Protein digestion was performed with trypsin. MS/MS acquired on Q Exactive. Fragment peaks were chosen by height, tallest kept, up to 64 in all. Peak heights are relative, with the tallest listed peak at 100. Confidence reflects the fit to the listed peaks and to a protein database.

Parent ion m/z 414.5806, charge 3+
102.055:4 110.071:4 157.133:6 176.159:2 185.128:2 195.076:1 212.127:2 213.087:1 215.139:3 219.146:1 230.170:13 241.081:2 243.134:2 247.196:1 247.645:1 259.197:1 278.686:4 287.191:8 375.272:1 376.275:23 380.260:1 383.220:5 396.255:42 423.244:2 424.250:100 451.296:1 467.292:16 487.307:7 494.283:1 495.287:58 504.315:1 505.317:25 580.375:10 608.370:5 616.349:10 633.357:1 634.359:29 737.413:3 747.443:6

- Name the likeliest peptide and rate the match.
  [+229.1629]-GHALEEK[+229.1629] - secure, 99%

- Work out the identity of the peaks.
  424.250 → b2
495.287 → b3
396.255 → a2
634.359 → y3
505.317 → y2
376.275 → y1
467.292 → a3
230.170 → intact tag
580.375 → a4
616.349 → y3-H2O
287.191 → b1
487.307 → y2-H2O
157.133 → internal AL-CO
747.443 → y4
608.370 → b4
110.071 → immonium H
102.055 → immonium E
215.139 → internal LE-CO
737.413 → b5
243.134 → internal LE
185.128 → internal AL
259.197 → a1

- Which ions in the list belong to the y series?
  y1, y2, y3 and y4.